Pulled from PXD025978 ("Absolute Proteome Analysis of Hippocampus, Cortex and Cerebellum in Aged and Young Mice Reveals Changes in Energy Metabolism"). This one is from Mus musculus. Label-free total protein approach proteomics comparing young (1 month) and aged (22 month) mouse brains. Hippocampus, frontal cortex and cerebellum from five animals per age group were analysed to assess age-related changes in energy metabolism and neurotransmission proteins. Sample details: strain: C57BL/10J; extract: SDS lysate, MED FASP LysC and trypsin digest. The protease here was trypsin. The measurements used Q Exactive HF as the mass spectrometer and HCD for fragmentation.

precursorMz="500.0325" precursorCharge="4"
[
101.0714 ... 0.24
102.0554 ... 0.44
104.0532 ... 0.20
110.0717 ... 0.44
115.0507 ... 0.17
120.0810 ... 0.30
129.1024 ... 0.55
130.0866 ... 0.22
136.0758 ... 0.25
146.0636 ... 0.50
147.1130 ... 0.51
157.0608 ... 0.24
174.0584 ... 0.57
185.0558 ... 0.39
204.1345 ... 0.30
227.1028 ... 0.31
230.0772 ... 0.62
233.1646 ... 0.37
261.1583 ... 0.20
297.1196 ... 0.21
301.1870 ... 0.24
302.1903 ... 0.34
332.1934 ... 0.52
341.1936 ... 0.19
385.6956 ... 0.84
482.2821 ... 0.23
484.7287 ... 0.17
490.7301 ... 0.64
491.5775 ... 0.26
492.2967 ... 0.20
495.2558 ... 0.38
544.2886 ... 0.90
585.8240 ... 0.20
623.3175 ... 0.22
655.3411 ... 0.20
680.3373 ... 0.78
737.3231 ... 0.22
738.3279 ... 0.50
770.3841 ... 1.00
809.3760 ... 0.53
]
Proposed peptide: PRTTQAPLHSVVQQLHGK
How sure: 0.60
Neutral mass: 1996.101 Da
Assigned peaks: 101.07 (imm(Q)), 110.07 (imm(H)), 129.10 (y1-18), 130.09 (y1-17), 147.11 (y1), 204.13 (y2), 341.19 (y3), 585.82 (b11-18^2+), 655.34 (b6)